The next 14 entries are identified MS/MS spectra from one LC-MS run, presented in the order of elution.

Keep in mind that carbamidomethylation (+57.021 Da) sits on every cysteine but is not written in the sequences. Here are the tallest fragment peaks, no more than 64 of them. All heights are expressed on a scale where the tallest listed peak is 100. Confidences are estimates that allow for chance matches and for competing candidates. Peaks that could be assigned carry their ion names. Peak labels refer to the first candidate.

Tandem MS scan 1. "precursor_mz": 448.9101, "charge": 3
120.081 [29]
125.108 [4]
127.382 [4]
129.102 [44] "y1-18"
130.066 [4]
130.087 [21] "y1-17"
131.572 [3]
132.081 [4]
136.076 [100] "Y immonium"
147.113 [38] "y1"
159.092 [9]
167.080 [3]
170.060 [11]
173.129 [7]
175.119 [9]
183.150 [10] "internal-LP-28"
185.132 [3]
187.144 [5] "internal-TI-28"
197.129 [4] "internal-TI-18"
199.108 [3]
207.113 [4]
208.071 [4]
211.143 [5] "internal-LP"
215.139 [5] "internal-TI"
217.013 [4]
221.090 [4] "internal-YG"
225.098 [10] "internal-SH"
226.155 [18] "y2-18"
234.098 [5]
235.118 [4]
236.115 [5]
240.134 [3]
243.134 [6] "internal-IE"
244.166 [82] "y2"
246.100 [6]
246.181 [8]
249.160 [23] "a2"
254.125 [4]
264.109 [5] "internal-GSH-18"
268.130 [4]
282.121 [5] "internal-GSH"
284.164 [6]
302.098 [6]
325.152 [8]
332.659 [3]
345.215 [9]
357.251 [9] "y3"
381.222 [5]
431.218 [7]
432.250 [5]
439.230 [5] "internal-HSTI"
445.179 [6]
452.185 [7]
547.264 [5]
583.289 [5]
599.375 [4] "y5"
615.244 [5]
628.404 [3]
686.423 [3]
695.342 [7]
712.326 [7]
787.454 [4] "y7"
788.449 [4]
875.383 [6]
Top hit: LYGSHSTIELPK - 90%
Cleavages seen: 5 of 11 | Residues whose order the peaks leave open: L1-H5, S6-T7, I8-E9

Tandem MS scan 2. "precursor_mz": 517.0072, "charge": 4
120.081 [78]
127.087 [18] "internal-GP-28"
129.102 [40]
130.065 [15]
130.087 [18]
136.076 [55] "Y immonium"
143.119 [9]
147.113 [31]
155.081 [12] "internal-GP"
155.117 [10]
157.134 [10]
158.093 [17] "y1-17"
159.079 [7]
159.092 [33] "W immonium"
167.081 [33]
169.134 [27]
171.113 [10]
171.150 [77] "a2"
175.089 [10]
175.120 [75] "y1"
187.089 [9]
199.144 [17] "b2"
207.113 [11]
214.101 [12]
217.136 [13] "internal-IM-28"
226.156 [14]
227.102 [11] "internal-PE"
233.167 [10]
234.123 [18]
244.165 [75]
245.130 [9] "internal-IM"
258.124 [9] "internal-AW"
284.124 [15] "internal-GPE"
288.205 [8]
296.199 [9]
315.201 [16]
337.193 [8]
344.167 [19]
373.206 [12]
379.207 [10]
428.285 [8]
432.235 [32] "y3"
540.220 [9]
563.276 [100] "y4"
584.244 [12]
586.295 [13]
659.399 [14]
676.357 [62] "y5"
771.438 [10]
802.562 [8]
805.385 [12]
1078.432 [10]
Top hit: VVGPEYHHENNIIMAWR - 90%
Cleavages seen: 5 of 16 | Residues whose order the peaks leave open: G3-I12, A15-W16

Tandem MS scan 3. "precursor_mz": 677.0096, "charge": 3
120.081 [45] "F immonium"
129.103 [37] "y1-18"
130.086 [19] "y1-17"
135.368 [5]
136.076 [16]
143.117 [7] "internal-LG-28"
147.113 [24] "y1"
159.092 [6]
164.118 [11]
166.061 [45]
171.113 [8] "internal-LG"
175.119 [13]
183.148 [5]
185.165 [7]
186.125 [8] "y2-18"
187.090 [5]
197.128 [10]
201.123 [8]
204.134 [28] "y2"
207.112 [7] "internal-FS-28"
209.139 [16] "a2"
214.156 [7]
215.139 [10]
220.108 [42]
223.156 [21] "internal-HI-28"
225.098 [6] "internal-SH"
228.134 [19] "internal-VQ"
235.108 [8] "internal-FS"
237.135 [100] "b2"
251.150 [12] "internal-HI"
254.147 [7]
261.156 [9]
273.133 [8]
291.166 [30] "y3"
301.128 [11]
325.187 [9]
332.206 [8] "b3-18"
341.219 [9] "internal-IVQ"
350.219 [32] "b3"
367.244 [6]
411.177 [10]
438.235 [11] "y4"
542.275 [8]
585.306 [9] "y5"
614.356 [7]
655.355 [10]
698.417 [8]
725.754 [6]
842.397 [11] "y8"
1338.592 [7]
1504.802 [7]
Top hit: VHIVQLGDSHTAADFFSGK - 90%
Cleavages seen: 8 of 18 | Residues whose order the peaks leave open: V1-H2, V4-T11, A12-D14

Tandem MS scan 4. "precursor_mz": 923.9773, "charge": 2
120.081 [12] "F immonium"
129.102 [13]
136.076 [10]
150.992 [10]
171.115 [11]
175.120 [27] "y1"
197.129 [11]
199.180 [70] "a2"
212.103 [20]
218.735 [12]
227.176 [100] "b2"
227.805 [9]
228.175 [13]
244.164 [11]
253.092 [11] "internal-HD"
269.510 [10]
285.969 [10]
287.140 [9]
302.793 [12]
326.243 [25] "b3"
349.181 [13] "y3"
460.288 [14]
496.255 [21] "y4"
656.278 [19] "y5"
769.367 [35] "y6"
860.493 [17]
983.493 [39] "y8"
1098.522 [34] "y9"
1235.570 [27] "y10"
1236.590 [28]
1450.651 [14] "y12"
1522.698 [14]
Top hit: LLVANTHDTILCFSSR - 99%
Cleavages seen: 11 of 15 | Residues whose order the peaks leave open: N5-T6, T9-I10

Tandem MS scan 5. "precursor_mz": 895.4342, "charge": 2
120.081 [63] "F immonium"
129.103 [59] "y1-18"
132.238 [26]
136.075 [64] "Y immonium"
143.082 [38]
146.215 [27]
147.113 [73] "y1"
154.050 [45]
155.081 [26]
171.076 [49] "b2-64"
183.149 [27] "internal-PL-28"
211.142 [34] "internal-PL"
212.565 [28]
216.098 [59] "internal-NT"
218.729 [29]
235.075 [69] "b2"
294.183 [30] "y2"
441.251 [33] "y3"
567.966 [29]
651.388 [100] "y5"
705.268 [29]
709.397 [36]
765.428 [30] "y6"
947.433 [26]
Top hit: SM(ox)NTGYAGVQNPLFFK - 90%
Cleavages seen: 6 of 15 | Residues whose order the peaks leave open: S1-M2, N3-Q10, P12-L13

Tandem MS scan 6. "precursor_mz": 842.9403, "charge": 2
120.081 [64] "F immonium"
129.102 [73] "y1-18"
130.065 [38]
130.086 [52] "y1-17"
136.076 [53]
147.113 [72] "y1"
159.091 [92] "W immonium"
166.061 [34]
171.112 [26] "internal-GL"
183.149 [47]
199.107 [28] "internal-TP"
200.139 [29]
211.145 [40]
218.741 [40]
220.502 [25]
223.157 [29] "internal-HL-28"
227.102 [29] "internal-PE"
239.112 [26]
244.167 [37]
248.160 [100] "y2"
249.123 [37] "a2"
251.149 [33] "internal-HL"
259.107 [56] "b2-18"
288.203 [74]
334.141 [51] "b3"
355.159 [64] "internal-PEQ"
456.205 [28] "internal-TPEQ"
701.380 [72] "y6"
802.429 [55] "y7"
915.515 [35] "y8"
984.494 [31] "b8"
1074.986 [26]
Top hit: EFGLWHLTPEQVTK - 90%
Cleavages seen: 6 of 13 | Residues whose order the peaks leave open: E1-G3, L4-H6, P9-V12

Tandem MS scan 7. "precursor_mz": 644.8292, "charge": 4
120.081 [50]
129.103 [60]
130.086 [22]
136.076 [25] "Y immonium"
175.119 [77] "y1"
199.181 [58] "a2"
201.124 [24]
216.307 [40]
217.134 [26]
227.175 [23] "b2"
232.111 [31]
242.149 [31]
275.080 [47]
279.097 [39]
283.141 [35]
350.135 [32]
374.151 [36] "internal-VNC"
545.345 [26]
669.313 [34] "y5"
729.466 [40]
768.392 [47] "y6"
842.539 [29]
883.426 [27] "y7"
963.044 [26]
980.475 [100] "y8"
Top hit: IILQLDGEEIVNCVPDVGYHHR - 90%
Cleavages seen: 6 of 21 | Residues whose order the peaks leave open: L3-V14, G18-H21

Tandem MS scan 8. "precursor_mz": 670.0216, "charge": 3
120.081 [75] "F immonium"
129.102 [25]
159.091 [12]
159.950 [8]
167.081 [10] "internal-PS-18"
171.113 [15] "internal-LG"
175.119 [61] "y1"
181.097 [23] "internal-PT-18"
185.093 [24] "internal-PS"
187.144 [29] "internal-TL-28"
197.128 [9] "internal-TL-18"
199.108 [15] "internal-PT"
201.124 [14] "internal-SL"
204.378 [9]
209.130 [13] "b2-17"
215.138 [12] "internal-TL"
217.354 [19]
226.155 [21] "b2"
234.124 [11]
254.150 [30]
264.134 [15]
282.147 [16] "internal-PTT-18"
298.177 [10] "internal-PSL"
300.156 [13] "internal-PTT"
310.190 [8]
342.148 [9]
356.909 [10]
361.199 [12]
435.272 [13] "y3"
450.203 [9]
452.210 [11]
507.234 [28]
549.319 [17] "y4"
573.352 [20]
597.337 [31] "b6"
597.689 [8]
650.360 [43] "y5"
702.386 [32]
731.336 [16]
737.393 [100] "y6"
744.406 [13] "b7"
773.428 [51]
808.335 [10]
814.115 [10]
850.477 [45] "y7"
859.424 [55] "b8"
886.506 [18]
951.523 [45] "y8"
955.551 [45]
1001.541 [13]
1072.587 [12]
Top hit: KPSLGNFDPTTLSTNFLR - 99%
Cleavages seen: 11 of 17 | Residues whose order the peaks leave open: K1-P2, S3-N6, P9-T10, F16-L17
Likely interfering peptide: SGHPGAPM(ox)GMADIAEVLWR/3 at m/z 670.99, with y2 361.199, b6 507.234, y4 573.352, y6 773.428, b9 808.335, y8 1001.541

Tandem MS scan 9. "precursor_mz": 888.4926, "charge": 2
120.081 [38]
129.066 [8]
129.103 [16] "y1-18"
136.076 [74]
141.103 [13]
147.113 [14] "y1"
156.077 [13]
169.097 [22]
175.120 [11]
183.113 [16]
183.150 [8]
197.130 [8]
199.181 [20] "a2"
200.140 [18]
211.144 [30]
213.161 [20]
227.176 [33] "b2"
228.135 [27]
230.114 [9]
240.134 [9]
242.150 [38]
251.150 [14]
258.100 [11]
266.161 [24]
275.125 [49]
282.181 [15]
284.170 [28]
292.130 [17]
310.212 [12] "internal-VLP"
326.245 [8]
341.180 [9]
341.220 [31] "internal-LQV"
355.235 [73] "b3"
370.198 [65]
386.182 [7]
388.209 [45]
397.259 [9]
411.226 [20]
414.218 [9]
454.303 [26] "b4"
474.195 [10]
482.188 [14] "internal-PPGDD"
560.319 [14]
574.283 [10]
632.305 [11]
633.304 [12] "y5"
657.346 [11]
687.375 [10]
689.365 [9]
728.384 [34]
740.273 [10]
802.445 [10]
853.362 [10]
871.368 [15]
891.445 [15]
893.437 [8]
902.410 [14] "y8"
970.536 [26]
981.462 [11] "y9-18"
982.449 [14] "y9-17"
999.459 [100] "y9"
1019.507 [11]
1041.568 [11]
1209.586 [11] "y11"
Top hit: ILQVLPLPPGDDEELK - 99%
Cleavages seen: 8 of 15 | Residues whose order the peaks leave open: P6-L7, P9-D11, D12-L15
Likely interfering peptide: HHIPTAAYQNFTEIAPALEYLHK/3 at m/z 888.79, with b2 275.125, y2 284.170, b3 388.209, y3 397.259, y4 560.319, b6 657.346, y5 689.365, b7 728.384, y6 802.445, b8 891.445, y8 970.536, b9 1019.507, y9 1041.568

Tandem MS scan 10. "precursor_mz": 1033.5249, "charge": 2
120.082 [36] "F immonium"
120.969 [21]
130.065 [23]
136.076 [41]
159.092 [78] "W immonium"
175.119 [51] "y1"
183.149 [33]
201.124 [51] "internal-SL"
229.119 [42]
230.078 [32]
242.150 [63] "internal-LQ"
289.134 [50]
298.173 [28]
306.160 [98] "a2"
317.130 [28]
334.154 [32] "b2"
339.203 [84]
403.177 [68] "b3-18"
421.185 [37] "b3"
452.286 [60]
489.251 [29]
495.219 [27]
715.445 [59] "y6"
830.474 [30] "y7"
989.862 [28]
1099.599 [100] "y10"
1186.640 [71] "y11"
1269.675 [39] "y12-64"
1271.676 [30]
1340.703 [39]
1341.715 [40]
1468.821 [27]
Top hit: WFSLQAM(ox)SPATDVLQTVR - 90%
Cleavages seen: 7 of 17 | Residues whose order the peaks leave open: W1-F2, L4-M7, P9-T11, V13-V17

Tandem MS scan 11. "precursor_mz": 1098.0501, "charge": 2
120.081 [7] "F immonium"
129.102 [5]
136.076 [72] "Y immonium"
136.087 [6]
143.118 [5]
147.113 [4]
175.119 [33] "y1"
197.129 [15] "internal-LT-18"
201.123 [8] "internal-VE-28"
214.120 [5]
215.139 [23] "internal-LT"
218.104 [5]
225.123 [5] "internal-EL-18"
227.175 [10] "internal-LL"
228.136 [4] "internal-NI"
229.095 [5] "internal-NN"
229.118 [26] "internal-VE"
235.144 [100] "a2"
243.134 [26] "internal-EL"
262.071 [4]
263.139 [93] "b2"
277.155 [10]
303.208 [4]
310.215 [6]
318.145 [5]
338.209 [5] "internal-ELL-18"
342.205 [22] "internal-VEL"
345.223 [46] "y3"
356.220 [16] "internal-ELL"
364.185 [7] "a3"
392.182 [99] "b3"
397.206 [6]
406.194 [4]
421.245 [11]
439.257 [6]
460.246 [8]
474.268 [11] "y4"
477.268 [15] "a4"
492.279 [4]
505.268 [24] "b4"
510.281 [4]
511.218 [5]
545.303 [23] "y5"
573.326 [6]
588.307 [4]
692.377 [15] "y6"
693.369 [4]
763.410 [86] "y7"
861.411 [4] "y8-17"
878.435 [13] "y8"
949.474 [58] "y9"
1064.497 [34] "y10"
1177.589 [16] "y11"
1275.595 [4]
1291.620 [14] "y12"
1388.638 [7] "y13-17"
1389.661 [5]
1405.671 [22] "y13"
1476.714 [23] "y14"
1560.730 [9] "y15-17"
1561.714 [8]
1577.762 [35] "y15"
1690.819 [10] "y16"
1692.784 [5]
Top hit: YVELLTANNIDADAFAEGIR - 99%
Cleavages seen: 17 of 19 | Residues whose order the peaks leave open: Y1-V2, G18-I19

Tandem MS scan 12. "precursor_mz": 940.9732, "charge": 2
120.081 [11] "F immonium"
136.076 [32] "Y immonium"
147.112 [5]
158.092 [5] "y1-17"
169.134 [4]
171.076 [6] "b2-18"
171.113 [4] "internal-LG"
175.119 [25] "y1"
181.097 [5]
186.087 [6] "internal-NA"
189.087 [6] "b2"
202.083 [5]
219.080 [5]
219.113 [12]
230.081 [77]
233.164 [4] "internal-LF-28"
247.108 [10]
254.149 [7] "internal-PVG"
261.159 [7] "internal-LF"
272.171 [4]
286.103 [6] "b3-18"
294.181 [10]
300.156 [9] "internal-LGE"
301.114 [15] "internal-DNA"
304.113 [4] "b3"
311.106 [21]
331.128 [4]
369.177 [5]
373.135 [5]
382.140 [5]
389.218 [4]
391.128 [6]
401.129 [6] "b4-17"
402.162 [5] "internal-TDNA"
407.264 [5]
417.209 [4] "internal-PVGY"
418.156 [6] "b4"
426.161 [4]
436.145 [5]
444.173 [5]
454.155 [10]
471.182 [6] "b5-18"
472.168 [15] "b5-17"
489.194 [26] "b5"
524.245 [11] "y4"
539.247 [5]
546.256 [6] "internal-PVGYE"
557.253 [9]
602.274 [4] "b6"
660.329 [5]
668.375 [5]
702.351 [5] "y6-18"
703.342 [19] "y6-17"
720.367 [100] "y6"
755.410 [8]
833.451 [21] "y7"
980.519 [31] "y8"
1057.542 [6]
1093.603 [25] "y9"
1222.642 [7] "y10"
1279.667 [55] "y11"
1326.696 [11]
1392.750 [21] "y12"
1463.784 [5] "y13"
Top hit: STDNALGELFIPVGYER - 99%
Cleavages seen: 12 of 16 | Residues whose order the peaks leave open: S1-T2, P12-V13, G14-E16
Likely interfering peptide: YM(ox)AGDPTAGMLSGGFLFK/2 at m/z 939.94, with y1 147.112, y2 294.181, b2 311.106, b3 382.140, y3 407.264, y6 668.375, y7 755.410

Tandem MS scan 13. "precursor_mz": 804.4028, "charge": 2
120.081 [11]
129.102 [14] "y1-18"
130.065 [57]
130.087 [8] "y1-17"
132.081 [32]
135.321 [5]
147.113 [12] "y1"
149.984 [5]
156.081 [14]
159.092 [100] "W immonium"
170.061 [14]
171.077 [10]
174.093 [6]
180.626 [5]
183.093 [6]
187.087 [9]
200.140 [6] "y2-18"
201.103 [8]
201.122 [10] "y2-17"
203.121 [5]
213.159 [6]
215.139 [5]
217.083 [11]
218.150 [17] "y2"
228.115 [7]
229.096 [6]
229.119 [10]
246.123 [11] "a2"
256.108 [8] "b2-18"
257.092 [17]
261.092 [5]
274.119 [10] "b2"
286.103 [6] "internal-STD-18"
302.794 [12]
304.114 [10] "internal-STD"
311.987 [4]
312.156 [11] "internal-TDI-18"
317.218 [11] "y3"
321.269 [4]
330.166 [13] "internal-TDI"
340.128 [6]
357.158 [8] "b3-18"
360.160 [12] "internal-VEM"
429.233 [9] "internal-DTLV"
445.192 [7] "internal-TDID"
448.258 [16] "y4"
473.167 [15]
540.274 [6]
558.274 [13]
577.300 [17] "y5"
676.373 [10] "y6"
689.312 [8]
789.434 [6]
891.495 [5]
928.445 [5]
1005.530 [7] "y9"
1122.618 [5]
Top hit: WSTDIDTLVEMVAK - 99%
Cleavages seen: 8 of 13 | Residues whose order the peaks leave open: W1-S2, T3-I5, D6-L8

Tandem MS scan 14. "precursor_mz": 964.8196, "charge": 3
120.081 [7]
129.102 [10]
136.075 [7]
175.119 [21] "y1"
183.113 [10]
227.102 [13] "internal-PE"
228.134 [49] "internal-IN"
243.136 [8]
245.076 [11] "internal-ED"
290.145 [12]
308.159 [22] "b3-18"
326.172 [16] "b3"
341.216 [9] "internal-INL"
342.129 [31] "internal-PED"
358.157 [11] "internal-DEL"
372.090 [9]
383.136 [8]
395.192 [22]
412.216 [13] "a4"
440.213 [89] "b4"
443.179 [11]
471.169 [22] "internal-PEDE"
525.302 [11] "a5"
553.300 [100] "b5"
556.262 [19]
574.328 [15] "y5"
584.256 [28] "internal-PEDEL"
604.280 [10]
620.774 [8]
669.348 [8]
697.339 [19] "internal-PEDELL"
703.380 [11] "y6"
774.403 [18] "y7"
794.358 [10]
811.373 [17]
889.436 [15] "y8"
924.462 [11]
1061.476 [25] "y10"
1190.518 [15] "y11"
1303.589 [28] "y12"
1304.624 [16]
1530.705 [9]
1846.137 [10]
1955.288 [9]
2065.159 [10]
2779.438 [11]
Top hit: (pyro)-QTINLIPEDELLNILEGDDAETNALR - 90%
Cleavages seen: 11 of 25 | Residues whose order the peaks leave open: Q1-I3, I6-I14, G17-D18, T22-L25

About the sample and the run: Organisms in this study: Candida albicans and Proteus mirabilis HI4320. The peptides result from digestion with trypsin. Acquisition instrument: Q Exactive HF.